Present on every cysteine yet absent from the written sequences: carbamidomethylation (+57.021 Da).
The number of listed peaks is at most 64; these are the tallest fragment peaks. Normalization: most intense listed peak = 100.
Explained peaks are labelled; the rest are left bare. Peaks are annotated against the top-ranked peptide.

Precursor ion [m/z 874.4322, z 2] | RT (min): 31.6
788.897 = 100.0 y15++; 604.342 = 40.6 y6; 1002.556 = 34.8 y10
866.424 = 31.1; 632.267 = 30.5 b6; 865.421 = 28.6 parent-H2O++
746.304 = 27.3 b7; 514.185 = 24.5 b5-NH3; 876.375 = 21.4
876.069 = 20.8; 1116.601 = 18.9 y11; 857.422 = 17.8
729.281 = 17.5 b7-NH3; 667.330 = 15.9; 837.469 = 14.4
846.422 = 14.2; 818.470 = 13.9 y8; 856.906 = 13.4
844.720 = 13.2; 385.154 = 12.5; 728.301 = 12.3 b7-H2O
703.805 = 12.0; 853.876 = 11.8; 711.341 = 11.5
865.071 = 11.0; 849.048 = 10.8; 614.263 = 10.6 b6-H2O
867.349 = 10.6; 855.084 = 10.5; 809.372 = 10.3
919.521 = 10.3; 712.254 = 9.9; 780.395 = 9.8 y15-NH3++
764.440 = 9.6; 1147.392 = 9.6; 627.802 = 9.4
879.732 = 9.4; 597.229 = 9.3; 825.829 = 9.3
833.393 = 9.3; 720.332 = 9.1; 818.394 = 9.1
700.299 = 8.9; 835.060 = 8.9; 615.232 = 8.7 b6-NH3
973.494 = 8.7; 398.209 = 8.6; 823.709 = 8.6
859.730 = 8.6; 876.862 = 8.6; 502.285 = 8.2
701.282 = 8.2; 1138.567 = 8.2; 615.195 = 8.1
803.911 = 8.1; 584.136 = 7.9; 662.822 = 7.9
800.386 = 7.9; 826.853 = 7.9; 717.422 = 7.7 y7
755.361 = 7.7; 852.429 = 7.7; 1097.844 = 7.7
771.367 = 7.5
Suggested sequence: GNPDFTNPSTIATGSLR
Confidence: 0.90
Chemical formula: C74H118N22O27
Backbone bonds with an ion: 6 of 16
Residues whose order the peaks leave open: G1-N2, P3-T6, P8-S9, A12-R17

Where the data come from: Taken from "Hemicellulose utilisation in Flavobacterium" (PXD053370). The sample derives from Flavobacterium sp. F52. Conditions of this sample: strain: DSM2064 (UW101); material: whole cells; medium: minimal A medium with glucose. The enzyme used for digestion was trypsin. The spectra were recorded on Orbitrap Fusion.